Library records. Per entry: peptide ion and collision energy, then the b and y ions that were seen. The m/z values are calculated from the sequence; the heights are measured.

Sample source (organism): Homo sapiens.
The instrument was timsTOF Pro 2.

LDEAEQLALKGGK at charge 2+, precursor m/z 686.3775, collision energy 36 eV
573.372: 1.000 [y6]
686.456: 0.930 [y7]
389.251: 0.805 [y4]
358.161: 0.711 [b3]
502.335: 0.688 [y5]
870.420: 0.539 [b8]
943.557: 0.516 [y9]
229.118: 0.414 [b2]
429.198: 0.414 [b4]
1143.637: 0.359 [y11]
261.156: 0.352 [y3]
558.241: 0.344 [b5]
799.383: 0.336 [b7]
1014.594: 0.195 [y10]
686.299: 0.188 [b6]
814.515: 0.164 [y8]
1258.664: 0.164 [y12]

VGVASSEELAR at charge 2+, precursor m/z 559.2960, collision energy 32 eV
862.427: 1.000 [y8]
791.389: 0.574 [y7]
704.357: 0.463 [y6]
359.240: 0.420 [y3]
617.325: 0.327 [y5]
961.495: 0.290 [y9]
256.166: 0.222 [b3]
1018.516: 0.222 [y10]
488.283: 0.062 [y4]
943.473: 0.062 [b10]

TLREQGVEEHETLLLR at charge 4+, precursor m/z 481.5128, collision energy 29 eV
615.419: 1.000 [y5]
288.203: 0.871 [y2]
401.287: 0.787 [y3]
514.371: 0.435 [y4]
500.283: 0.343 [b4]
881.520: 0.306 [y7]
628.341: 0.269 [b5]
685.363: 0.139 [b6]
913.474: 0.139 [b8]
744.461: 0.120 [y6]
457.241: 0.111 [b8++]
371.240: 0.102 [b3]
441.264: 0.093 [y7++]

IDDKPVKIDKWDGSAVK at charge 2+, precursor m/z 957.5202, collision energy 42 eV
461.272: 1.000 [y5]
1597.822: 0.831 [b14]
668.361: 0.761 [b6]
472.240: 0.747 [b4]
344.145: 0.648 [b3]
576.299: 0.620 [y6]
1246.679: 0.620 [y11]
404.250: 0.338 [y4]
1442.800: 0.310 [y13]
890.473: 0.169 [y8]
1005.500: 0.155 [y9]
1024.567: 0.155 [b9]

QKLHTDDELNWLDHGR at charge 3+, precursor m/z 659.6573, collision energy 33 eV
597.310: 1.000 [y5]
299.159: 0.797 [y5++]
783.390: 0.563 [y6]
369.199: 0.487 [y3]
1139.559: 0.418 [y9]
690.831: 0.405 [b11++]
484.226: 0.386 [y4]
370.245: 0.361 [b3]
484.228: 0.361 [b8++]
627.797: 0.354 [y10++]
392.198: 0.297 [y6++]
507.304: 0.260 [b4]
597.791: 0.260 [b10++]
1470.661: 0.228 [y12]
685.310: 0.209 [y11++]
1194.575: 0.209 [b10]
924.953: 0.196 [y15++]
901.926: 0.171 [b15++]
505.762: 0.152 [y8++]
860.906: 0.146 [y14++]
897.433: 0.133 [y7]
967.448: 0.133 [b8]
723.378: 0.089 [b6]
838.405: 0.082 [b7]
804.363: 0.070 [y13++]
1369.613: 0.070 [y11]
449.220: 0.063 [y7++]
735.834: 0.063 [y12++]